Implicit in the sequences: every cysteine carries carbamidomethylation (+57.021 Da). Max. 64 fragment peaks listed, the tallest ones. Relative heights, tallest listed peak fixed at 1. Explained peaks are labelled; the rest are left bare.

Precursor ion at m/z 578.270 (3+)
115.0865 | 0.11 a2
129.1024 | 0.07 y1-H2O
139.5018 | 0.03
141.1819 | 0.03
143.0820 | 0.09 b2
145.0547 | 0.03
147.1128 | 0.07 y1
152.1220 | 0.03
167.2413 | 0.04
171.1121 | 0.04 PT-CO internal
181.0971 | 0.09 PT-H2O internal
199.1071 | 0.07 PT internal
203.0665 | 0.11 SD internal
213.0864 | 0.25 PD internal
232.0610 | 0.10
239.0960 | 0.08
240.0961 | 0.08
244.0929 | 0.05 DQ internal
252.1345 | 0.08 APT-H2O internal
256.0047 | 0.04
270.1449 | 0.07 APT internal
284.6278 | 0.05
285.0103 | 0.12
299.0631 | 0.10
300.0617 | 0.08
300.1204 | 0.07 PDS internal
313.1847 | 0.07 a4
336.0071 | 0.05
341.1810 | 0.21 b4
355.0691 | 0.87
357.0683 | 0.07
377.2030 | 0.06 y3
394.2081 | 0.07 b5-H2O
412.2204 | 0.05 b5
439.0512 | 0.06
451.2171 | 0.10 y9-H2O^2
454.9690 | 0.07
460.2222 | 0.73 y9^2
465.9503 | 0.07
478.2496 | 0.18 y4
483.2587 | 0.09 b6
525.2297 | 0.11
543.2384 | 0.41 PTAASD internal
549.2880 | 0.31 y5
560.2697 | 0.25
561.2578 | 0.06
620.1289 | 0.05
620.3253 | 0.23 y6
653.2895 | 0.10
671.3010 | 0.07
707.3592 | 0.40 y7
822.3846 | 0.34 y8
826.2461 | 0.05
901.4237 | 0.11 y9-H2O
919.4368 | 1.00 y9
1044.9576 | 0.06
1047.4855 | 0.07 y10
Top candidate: AAPTAASDQPDSAATTEK at M+1 [0.50]; else AAPTAASDQ[+0.9840]PDSAATTEK [0.40]
The extra dalton could be deamidation or an isotope peak.
Source protein: Partner of Y14 and mago (PYM1, Q9BRP8)
Protein's organism: Homo sapiens

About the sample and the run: The sample was obtained from Homo sapiens. Proteins were proteolysed with trypsin. The data were collected using HCD fragmentation.